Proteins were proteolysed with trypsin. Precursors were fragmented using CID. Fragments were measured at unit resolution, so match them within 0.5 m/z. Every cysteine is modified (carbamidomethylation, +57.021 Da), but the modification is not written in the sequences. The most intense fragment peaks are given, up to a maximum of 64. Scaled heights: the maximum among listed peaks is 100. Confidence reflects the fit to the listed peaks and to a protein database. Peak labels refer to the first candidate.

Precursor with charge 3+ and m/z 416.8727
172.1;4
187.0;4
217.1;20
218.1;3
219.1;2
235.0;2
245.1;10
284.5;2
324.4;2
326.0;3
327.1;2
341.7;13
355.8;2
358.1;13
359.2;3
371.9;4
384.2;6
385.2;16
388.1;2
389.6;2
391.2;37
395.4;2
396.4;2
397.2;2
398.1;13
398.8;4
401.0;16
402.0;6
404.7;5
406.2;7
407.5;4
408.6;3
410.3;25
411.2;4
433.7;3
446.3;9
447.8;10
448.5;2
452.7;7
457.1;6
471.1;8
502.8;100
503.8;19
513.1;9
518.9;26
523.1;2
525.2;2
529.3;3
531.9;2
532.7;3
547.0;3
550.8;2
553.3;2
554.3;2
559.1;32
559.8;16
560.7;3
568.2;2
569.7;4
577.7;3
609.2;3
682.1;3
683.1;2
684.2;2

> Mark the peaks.
446.3 -> y8++, 502.8 -> y9++ +I, 559.1 -> y10++ +I, 245.1 -> b2 +MI, 358.1 -> b3 +I, 341.7 -> b6++ +AHD, 398.1 -> b7++ +N, 217.1 -> a2, 359.2 -> b3 13C

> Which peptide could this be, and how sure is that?
MIIAHDNSGYK
Match confidence: 0.99
Lower-ranked matches: nothing close

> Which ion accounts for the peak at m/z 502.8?
Ion y9++ is the peak at m/z 502.8: the last 9 residues (IAHDNSGYK), charge 2+.

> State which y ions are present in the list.
y8, y9 and y10.